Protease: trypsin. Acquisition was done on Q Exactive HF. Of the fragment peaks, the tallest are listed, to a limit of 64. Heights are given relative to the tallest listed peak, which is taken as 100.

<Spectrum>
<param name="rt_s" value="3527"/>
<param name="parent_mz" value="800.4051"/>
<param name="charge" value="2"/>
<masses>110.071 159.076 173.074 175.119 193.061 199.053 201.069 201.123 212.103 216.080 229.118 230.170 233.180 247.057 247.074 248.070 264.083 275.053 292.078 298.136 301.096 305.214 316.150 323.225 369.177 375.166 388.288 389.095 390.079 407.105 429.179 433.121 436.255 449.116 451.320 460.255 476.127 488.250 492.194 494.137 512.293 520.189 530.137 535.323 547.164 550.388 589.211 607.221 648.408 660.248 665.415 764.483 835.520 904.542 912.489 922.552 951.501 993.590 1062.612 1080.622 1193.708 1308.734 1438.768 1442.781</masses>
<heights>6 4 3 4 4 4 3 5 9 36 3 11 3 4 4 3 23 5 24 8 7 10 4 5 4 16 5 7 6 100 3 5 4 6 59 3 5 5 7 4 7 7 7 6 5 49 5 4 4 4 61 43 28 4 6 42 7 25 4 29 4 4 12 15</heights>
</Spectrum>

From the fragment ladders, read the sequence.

Charge 2+ and m/z 800.4051 put the neutral mass of the precursor at 1598.796 Da.

Beginning at water plus a proton (19.018), read the y ions from the C-terminus:
y1 451.320: +432.302 = K(+304.21)
y2 550.388: +99.068 = V
y3 665.415: +115.027 = D
y4 764.483: +99.068 = V
y5 835.520: +71.037 = A
y6 922.552: +87.032 = S
y7 993.590: +71.038 = A
y8 1080.622: +87.032 = S
y9 1193.708: +113.086 = L/I
y10 1308.734: +115.026 = D
The gap from the last y ion to the whole peptide (MH+) is 291.07, which corresponds to a gap that may be C(+57.02) + M (this step gives no order)

The b series is read from the N-terminus and starts from a proton (1.007):
b2 292.078: +291.071 = a gap that may be C(+57.02) + M (this step gives no order)
b3 407.105: +115.027 = D
b4 520.189: +113.084 = L/I
b5 607.221: +87.032 = S

Reading, N- to C-terminus: [gap 291.071]DLSASAVDVK[TMTpro] (unresolved stretches are given as masses). L stands for leucine or isoleucine, which have the same mass.

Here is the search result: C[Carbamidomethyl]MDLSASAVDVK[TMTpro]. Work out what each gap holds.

- C[Carbamidomethyl]M: calculated 291.071, observed 291.071
Whole peptide: calculated 1598.797 Da, measured 1598.796.

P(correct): 99%
Explained peaks:
m/z 451.320: y_1
m/z 550.388: y_2
m/z 665.415: y_3
m/z 764.483: y_4
m/z 835.520: y_5
m/z 922.552: y_6
m/z 993.590: y_7
m/z 1080.622: y_8
m/z 1193.708: y_9
m/z 1308.734: y_10
m/z 292.078: b_2
m/z 407.105: b_3
m/z 520.189: b_4
m/z 607.221: b_5
m/z 904.542: y_6-H2O
m/z 1062.612: y_8-H2O
m/z 389.095: b_3-H2O
m/z 589.211: b_5-H2O
m/z 660.248: b_6-H2O
m/z 264.083: a_2
m/z 492.194: a_4
m/z 159.076: SA internal
m/z 201.123: LS internal
m/z 229.118: DL internal
m/z 247.074: MD internal
m/z 316.150: DLS internal
m/z 305.214: intact tag